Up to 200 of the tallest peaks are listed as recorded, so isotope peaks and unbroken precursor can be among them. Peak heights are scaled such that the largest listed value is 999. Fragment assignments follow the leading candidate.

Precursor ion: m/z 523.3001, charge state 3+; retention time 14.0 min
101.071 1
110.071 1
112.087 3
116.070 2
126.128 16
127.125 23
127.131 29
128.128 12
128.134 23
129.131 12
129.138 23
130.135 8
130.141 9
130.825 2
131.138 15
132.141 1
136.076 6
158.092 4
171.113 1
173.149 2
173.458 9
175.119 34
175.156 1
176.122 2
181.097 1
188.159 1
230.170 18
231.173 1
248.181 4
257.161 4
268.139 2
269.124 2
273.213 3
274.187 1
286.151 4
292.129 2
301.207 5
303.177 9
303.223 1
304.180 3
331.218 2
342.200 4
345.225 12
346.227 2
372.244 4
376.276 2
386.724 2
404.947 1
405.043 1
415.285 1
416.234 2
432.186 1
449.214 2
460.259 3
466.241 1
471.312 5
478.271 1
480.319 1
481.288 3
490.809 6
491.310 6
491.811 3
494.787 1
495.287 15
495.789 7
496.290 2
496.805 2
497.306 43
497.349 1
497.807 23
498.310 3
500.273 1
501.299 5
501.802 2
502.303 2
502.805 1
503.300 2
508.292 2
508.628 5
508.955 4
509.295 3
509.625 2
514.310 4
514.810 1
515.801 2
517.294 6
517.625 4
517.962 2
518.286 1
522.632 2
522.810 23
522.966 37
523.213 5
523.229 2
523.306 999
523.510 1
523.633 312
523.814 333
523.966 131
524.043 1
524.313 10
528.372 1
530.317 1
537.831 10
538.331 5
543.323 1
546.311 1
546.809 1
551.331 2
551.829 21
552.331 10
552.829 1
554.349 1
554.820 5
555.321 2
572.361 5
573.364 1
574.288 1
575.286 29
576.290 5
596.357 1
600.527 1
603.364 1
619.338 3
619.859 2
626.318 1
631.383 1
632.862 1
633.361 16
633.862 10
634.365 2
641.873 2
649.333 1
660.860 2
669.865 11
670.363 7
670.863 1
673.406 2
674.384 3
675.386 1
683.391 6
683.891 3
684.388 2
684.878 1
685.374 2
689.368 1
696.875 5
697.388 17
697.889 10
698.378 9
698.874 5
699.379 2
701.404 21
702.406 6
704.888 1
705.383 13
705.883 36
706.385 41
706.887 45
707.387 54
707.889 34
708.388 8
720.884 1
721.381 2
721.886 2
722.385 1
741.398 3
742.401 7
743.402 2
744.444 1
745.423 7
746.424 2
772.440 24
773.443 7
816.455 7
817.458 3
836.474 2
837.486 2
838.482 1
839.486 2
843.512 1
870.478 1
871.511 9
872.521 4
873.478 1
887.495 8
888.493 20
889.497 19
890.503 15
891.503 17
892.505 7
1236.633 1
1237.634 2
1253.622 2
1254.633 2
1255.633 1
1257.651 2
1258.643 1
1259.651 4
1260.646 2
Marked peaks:
ion	m/z
y6(2+)	497.306
y1	175.119
b3	575.286
tag reporter	127.131
y6(2+) 13C	497.807
tag reporter	128.134
tag reporter	127.125
tag reporter	129.138
b6(2+)	551.829
tag ion	230.170
b8(2+)	697.388
tag reporter	126.128
b7(2+)	633.361
b5(2+)	495.287
tag reporter	131.138
tag reporter	128.128
tag reporter	129.131
b8(2+) 13C	697.889
b7(2+) 13C	633.862
b6(2+) 13C	552.331
tag reporter	130.141
y2	303.177
tag reporter	130.135
b5(2+) 13C	495.789
prec-18(3+)	517.294
immonium Y	136.076
b3 13C	576.290
y7(2+)	554.820
y1-17	158.092
prec-18(3+) 13C	517.625
y2-17	286.151
y8(2+)	619.338
y6(2+) 13C2	498.310
b2	460.259
immonium R-17	112.087
y2 13C	304.180
b7(2+) 13C2	634.365
y3-17	449.214
prec-18(3+) 13C2	517.962
b1	331.218
b5(2+) 13C2	496.290
y7(2+) 13C	555.321
y1 13C	176.122
b6(2+) 13C2	552.829
DGK[TMT6plex] internal	530.317
tag ion 13C	231.173
immonium Q	101.071
y3	466.241
a1	303.223
y7-17(2+) 13C	546.809
y7-17(2+)	546.311
tag reporter 13C	132.141
GK[TMT6plex]I internal	528.372
Proposed peptides:
1. [TMT6plex]-TEDGK[TMT6plex]IYQR (0.99)
Mods: a TMT 6/10/11-plex tag on the N-terminus and a TMT 6/10/11-plex tag on K5 | Chemical formula: C63[13C]8H116N16[15N]2O21 | Monoisotopic mass: 1566.8772 Da | Mass error: +0.8 ppm | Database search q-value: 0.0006 | Protein: Succinate dehydrogenase [ubiquinone] flavoprotein subunit, mitochondrial (SDHA, P31040) | Organism: Homo sapiens | Observed mass: 1566.878 Da | Residues the ladder does not order: G4-K5

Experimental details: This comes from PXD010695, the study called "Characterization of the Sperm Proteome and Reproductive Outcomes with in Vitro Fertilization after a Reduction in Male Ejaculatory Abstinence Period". The sample was obtained from Homo sapiens. Experimental condition: material: sperm from semen; clinical group: normal. The digesting enzyme was trypsin. The spectra come from Orbitrap Fusion, and fragmentation was by HCD.